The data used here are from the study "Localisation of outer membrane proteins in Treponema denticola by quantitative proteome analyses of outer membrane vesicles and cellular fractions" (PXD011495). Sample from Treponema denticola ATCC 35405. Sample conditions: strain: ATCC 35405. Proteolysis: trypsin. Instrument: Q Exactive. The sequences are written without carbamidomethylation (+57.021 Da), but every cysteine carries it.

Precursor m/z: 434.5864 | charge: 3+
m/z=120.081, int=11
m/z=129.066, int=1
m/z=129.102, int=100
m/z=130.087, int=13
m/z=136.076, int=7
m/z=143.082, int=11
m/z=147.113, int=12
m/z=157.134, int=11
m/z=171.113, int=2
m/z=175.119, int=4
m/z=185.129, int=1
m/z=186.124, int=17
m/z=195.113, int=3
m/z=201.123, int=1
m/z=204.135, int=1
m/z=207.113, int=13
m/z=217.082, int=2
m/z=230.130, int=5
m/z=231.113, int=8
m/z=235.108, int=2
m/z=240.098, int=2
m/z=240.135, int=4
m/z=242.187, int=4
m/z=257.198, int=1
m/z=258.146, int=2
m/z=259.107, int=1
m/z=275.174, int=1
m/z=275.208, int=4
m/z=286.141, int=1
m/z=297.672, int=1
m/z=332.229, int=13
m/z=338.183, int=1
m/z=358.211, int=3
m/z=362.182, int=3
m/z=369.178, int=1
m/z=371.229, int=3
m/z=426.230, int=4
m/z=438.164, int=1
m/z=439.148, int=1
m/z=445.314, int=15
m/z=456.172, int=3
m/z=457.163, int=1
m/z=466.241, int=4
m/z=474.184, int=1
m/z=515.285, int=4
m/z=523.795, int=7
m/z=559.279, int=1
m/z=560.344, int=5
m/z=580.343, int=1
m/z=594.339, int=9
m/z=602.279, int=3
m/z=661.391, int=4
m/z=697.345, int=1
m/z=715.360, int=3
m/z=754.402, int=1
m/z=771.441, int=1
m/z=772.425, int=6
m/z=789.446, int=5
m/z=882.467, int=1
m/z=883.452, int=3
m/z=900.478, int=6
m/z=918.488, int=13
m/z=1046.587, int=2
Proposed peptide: AAIKEQTDLGKK 0.99
Molecular formula: C56H100N16O19 | Precursor mass error: +1.8 ppm | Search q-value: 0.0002 | Protein: Adenylate kinase (adk, Q73NP0) | Location: 37-48 | Measured neutral mass: 1300.737 Da | Order not shown by the fragments: none
Marked peaks: {"147.113": "y1", "275.208": "y2", "332.229": "y3", "445.314": "y4", "560.344": "y5", "661.391": "y6", "789.446": "y7", "918.488": "y8", "1046.587": "y9", "523.795": "y9++", "580.343": "y10++", "143.082": "b2", "129.102": "y1-H2O", "130.087": "y1-NH3", "257.198": "y2-H2O", "771.441": "y7-H2O", "772.425": "y7-NH3", "900.478": "y8-H2O", "515.285": "y9-NH3++", "286.141": "internal DLG", "371.229": "internal IKE", "474.184": "internal EQTD"}